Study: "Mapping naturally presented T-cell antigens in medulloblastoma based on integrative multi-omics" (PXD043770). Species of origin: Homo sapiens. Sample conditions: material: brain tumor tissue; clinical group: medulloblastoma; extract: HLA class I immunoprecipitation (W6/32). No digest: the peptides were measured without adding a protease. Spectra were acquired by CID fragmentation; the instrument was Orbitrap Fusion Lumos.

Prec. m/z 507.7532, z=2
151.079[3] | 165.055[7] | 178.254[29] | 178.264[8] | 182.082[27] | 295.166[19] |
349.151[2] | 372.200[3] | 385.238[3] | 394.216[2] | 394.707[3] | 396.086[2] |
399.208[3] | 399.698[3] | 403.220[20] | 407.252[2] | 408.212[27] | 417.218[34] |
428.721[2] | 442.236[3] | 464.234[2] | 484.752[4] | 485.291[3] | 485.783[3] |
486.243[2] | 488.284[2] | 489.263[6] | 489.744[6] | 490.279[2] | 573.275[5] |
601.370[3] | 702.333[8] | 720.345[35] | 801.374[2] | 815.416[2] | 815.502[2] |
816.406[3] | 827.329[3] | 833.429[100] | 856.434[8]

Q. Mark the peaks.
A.
182.082,y(1)
295.166,y(2)
442.236,y(3)
856.434,y(7)
428.721,y(7)^2
372.200,b(4)
486.243,b(5)
573.275,b(6)
720.345,b(7)
833.429,b(8)
417.218,b(8)^2
702.333,b(7)-H2O
815.416,b(8)-H2O
816.406,b(8)-NH3
408.212,b(8)-H2O^2
349.151,internal-NSF

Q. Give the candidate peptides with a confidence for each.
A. SAGRNSFLY (confidence 99%)

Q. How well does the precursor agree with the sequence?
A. The theoretical value, m/z 507.7538, yields a relative error of -1.2 ppm.

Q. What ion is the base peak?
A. The m/z 833.429 peak is b(8), meaning the first 8 residues (SAGRNSFL), charge 1+.

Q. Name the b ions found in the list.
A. b4, b5, b6, b7 and b8.